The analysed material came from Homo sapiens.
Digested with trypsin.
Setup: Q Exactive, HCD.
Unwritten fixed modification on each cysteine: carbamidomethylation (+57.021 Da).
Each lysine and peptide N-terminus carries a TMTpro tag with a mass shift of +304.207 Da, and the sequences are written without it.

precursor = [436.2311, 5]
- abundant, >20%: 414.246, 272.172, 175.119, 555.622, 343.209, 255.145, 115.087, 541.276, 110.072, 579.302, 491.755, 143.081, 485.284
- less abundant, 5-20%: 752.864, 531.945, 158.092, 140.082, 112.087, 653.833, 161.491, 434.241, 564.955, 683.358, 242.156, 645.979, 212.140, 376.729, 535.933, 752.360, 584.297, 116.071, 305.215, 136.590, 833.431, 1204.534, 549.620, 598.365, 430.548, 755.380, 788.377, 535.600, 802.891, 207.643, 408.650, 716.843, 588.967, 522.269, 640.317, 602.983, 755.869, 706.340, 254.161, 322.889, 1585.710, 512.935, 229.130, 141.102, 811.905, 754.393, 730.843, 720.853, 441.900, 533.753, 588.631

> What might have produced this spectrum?
RPGHDDGQRPSGGAAAAPR
P(correct): 0.99

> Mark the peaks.
* 110.07 = Imm-H
* 112.09 = Imm-R-NH3
* 115.09 = AA-CO internal
* 136.59 = y2(2+)
* 143.08 = AA internal
* 158.09 = y1-NH3
* 175.12 = y1
* 254.16 = y2-H2O
* 255.15 = y2-NH3
* 272.17 = y2
* 305.22 = intact tag
* 343.21 = y3
* 376.73 = b4(2+)
* 414.25 = y4
* 434.24 = b5(2+)
* 441.90 = b9(3+)
* 485.28 = y5
* 491.76 = b6(2+)
* 522.27 = b12(3+)
* 541.28 = b13(3+)
* 564.96 = b14(3+)
* 584.30 = b8(2+)
* 588.63 = b15(3+)
* 588.97 = b15(3+) isotope
* 598.37 = b3-NH3
* 653.83 = b9-NH3(2+)
* 754.39 = b11(2+)
* 802.89 = b13-NH3(2+)

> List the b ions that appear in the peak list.
b4, b5, b6, b8, b9, b11, b12, b13, b14 and b15.